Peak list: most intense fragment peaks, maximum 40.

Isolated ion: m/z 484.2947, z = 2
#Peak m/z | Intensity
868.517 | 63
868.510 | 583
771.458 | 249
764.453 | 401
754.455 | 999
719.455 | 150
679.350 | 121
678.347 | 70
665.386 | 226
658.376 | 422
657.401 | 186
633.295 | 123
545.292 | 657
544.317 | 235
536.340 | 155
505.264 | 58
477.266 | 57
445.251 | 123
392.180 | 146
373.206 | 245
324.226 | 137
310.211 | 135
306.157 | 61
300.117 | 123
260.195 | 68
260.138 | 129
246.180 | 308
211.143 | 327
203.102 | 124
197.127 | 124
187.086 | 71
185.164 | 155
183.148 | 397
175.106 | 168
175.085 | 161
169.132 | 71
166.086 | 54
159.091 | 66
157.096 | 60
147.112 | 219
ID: VPLLPSDVK (99%)
Formula: C45H78N10O13 | Precursor mass error: -0.1 ppm | Explained intensity: 37% | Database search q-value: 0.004 | From protein: Helicase MOV-10 (MOV10, Q9HCE1) | Protein positions: 481-489 | Species: Homo sapiens | Order not shown by the fragments: P5-D7
Ions assigned:
mz,ion
147.11,y(1)
169.13,a(2)
197.13,b(2)
246.18,y(2)
300.12,internal PSD
310.21,b(3)
324.23,internal PLL
545.29,y(5)
658.38,y(6)
771.46,y(7)
868.51,y(8)

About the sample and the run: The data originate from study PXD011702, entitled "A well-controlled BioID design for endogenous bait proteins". The sample originates from Homo sapiens. The study develops a BioID proximity-labelling design for endogenous p53 in which a T2A-BirA* module is knocked into the TP53 locus and a base editor converts T2A cleavage into a p53-BirA* fusion, giving isogenic control and bait populations. Endogenous-design samples are compared with forced overexpression of p53-BirA* and parental controls by label-free quantification after doxorubicin treatment, in biological triplicate. Sample conditions: strain: HCT116; material: cells; treatment: doxorubicin and biotin; dose: doxorubicin 1 µM; biotin 50 µM; time: 24 h; medium: McCoy's 5A with dialyzed FBS; extract: streptavidin enrichment of biotinylated proteins. Cleavage enzyme: trypsin. Source instrument: Q Exactive. These are deconvoluted peaks, so an ion of higher charge, the precursor included, can appear at its 1+ m/z.